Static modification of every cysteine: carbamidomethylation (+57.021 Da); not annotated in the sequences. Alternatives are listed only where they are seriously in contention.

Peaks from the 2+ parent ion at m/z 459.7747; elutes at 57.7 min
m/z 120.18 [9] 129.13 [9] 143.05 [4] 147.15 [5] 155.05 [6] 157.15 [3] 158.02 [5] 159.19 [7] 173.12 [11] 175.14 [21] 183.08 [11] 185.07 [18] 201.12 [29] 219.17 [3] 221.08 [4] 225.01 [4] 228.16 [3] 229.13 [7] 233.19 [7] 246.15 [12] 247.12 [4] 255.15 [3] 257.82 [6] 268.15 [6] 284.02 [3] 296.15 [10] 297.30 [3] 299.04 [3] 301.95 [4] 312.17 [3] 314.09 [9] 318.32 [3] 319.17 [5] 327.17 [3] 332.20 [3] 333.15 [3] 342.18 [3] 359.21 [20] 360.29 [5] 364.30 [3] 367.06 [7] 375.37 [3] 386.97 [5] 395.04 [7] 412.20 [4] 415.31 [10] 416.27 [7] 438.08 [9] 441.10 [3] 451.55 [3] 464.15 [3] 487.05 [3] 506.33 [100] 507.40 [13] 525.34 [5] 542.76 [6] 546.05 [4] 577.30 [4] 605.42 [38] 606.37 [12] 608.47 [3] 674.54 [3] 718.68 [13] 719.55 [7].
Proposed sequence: EALVFIAR, probability 99%
Chemical formula: C43H71N11O11
Precursor error: +1.5 ppm
Intensity explained: 60%
Backbone bonds with an ion: 6 of 7
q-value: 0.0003
Residues whose order the peaks leave open: E1-A2
Explained peaks: 120.18 (imm(F)) | 157.15 (y_1-H2O) | 173.12 (a_2) | 175.14 (y_1) | 183.08 (b_2-H2O) | 201.12 (b_2) | 228.16 (y_2-H2O) | 229.13 (y_2-NH3) | 246.15 (y_2) | 296.15 (b_3-H2O) | 314.09 (b_3) | 359.21 (y_3) | 360.29 (y_3 isotope) | 506.33 (y_4) | 507.40 (y_4 isotope) | 605.42 (y_5) | 606.37 (y_5 isotope) | 718.68 (y_6) | 719.55 (y_6 isotope)

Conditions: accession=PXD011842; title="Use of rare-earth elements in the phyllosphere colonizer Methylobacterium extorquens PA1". The biological source of the sample is Methylorubrum extorquens PA1. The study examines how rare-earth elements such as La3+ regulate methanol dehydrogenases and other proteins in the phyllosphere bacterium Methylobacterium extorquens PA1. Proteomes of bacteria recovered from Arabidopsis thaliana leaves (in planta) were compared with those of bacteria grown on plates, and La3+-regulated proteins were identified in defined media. Conditions of this sample: strain: PA1; material: bacterial cells. Peptides were produced with trypsin as the protease. Peptides were fragmented with HCD and the spectra were recorded on Orbitrap Fusion. Fragments were measured at unit resolution, so match them within 0.5 m/z.